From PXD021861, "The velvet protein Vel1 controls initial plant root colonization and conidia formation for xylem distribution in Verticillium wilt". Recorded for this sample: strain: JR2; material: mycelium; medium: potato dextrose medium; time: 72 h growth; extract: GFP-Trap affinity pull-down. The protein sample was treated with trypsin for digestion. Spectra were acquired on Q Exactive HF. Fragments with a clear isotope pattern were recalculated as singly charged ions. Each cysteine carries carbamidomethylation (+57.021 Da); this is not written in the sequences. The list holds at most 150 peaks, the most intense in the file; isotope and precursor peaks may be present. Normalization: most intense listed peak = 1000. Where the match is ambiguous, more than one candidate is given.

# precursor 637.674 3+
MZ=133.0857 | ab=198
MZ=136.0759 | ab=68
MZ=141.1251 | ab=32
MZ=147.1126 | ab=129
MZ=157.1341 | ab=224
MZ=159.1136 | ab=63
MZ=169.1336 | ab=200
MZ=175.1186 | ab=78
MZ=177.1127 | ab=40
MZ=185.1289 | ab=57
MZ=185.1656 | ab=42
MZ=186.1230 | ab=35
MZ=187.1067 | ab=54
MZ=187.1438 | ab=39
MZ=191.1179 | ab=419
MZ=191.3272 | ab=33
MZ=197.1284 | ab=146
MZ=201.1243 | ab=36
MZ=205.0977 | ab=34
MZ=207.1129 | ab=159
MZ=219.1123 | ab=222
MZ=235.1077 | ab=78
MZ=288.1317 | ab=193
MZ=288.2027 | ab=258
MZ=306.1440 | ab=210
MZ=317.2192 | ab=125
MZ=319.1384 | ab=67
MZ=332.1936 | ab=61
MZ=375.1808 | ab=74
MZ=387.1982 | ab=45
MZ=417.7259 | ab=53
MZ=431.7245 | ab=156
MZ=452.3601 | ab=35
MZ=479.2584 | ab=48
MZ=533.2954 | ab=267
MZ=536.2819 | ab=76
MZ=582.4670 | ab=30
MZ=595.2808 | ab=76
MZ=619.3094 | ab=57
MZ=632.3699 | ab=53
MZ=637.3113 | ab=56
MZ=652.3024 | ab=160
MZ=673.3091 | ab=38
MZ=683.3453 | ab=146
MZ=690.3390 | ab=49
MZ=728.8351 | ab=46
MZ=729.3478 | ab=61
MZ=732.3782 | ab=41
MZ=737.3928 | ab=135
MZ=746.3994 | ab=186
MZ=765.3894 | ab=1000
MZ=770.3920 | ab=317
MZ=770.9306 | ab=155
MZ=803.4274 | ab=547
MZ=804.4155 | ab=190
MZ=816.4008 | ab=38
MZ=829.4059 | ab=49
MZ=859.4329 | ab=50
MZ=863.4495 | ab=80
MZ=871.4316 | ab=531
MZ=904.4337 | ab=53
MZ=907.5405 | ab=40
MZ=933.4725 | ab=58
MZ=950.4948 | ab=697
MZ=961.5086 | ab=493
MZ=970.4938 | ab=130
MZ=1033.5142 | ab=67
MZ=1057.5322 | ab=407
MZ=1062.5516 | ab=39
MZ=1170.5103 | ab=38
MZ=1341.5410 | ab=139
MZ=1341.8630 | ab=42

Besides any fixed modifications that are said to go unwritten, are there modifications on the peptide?
No modification to report.

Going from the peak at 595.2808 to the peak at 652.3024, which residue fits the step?
The gap is 57.0216, which matches glycine (G), residue mass 57.0215.

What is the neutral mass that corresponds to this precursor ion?
That works out to 1910.000 Da: (m/z − 1.00728) × 3.

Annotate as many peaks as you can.
y1 (147.1126) | y3 (317.2192) | y3++ (159.1136) | y5 (533.2954) | y6 (632.3699) | y7 (746.3994) | y8 (803.4274) | y9 (950.4948) | b6 (595.2808) | b7 (652.3024) | b8 (765.3894) | b9++ (431.7245) | b10 (961.5086) | y9-NH3 (933.4725) | a8 (737.3928) | internal-FGN (319.1384)

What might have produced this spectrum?
AGSEHLGLPVFGNVSEAVK
Certainty: 0.99

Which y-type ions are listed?
y1, y3, y5, y6, y7, y8 and y9.